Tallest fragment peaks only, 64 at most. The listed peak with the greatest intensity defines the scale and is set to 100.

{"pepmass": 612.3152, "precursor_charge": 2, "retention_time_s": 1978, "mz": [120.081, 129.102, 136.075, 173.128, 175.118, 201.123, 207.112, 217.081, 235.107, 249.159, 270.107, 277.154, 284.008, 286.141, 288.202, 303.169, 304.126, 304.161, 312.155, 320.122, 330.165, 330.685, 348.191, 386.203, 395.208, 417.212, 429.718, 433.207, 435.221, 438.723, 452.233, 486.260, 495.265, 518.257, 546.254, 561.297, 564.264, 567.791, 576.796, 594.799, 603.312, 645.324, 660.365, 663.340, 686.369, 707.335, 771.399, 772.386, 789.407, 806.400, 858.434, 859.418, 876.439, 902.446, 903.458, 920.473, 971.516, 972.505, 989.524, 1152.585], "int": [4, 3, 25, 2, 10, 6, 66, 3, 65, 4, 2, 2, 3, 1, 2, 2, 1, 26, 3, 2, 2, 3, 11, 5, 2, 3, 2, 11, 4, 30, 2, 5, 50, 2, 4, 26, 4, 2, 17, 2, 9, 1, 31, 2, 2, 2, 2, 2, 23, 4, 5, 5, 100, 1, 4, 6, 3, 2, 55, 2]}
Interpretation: AYLSEVKEER
Chance of being right: 99%
Molecular formula: C53H86N14O19
Calculated mass: 1222.6194 Da
Cleavages seen: 9 of 9
Protein: Zinc finger protein 76 (ZNF76, P36508)
Position in protein: 405-414
Protein's organism: Homo sapiens
Order not fixed by the main ion series: none
Peak identities: 876.439 y7; 207.112 a2; 235.107 b2; 989.524 y8; 495.265 y8++; 660.365 y5; 438.723 y7++; 561.297 y4; 304.161 y2; 136.075 imm(Y); 789.407 y6; 576.796 y9++; 433.207 y3; 348.191 b3; 175.118 y1; 603.312 precursor-H2O++; 920.473 b8; 201.123 int. LS; 859.418 y7-NH3; 386.203 y6-H2O++; 486.260 y8-H2O++; 858.434 y7-H2O; 564.264 b5; 546.254 b5-H2O; 249.159 int. YL-CO; 435.221 b4; 330.685 y5++; 217.081 int. SE; 971.516 y8-H2O; 312.155 int. LSE-H2O; 417.212 b4-H2O; 395.208 y6++; 330.165 int. LSE; 972.505 y8-NH3; 567.791 y9-H2O++; 771.399 y6-H2O; 772.386 y6-NH3; 173.128 int. LS-CO; 1152.585 y9; 277.154 int. YL; 429.718 y7-H2O++; 645.324 b6-H2O

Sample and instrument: Species of origin: Homo sapiens. Fragmentation type: HCD.